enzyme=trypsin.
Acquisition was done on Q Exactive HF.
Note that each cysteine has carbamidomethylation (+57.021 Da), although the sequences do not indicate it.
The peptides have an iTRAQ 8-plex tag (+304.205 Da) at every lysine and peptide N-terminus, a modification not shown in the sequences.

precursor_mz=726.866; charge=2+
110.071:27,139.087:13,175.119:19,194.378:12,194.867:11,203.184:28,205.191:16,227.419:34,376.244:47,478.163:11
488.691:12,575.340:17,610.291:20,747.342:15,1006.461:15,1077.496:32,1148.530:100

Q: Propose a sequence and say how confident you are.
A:
#1 AAQMHSGYQR - 0.99

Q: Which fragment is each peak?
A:
mz,ion
376.244,b1
1077.496,y9
110.071,imm H
610.291,y5
175.119,y1
575.340,b3
747.342,y6
1006.461,y8

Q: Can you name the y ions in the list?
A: y1, y5, y6, y8 and y9.